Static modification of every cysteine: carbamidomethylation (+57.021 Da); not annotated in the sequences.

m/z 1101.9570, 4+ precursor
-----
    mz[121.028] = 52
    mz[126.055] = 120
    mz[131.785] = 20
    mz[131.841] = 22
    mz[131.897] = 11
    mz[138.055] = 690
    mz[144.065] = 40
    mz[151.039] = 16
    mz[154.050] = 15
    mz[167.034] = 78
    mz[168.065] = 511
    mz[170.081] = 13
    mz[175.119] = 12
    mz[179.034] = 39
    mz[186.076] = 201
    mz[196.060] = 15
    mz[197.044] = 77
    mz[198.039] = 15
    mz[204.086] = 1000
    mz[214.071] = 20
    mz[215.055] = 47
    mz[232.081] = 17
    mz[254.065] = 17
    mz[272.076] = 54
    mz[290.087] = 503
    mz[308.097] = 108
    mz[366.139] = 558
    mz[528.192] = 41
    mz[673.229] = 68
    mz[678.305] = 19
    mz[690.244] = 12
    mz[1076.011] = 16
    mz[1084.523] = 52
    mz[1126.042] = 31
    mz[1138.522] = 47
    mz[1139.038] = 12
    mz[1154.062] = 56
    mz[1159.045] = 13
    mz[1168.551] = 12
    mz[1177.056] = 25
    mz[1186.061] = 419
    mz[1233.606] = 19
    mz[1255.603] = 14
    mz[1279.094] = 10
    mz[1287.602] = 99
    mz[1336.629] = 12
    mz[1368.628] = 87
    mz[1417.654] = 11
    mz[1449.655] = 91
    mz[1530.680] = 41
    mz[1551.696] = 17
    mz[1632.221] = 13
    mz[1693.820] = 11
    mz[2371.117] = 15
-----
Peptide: unknown

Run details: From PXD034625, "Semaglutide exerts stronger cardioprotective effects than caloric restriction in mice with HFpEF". The sample was sourced from Mus musculus. Experimental condition: material: blood plasma. The protein sample was treated with trypsin for digestion. The fragments were produced by HCD.